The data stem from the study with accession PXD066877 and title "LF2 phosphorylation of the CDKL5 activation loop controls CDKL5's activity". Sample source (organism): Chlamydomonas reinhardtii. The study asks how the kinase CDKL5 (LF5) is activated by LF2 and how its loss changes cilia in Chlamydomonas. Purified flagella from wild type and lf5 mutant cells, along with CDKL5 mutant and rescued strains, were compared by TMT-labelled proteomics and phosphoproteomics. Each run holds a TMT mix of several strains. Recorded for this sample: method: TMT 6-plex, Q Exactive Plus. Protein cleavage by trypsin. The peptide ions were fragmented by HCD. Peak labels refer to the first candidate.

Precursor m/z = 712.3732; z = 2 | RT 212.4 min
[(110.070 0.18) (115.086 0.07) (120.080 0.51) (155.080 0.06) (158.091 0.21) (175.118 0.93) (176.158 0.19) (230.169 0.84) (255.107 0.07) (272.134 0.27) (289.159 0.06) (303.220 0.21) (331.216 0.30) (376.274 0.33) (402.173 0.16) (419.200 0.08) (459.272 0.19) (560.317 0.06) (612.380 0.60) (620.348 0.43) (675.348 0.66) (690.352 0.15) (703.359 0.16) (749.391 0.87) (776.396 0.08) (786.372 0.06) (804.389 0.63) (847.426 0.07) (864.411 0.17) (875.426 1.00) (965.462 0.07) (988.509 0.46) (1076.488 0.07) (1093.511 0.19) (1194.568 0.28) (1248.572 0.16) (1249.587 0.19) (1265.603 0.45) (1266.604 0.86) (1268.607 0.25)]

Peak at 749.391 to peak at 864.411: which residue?
Subtraction gives 115.020, which matches the residue mass of aspartate (D) (115.027).

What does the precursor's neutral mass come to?
1422.732 Da, calculated as (m/z − 1.00728) × 2.

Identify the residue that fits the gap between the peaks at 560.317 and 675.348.
The gap is 115.031, which matches aspartate (D), residue mass 115.027.

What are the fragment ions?
175.118 → y1 +R
289.159 → y2 +N
620.348 → y5 +ALF
749.391 → y6 +E
864.411 → y7 +D
965.462 → y8 +T
1093.511 → y9 +Q
331.216 → b1 +(+229.16)-T
459.272 → b2 +Q
560.317 → b3 +T
675.348 → b4 +D
804.389 → b5 +E
875.426 → b6 +A
988.509 → b7 +L
158.091 → y1-NH3
272.134 → y2-NH3
419.200 → y3-NH3
1076.488 → y9-NH3
786.372 → b5-H2O
303.220 → a1
776.396 → a5
847.426 → a6
703.359 → parent-H2O++
120.080 → immonium F
230.169 → intact tag

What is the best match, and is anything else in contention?
(+229.16)-TQTDEALFNR
Reliability: firm
Could also be: none close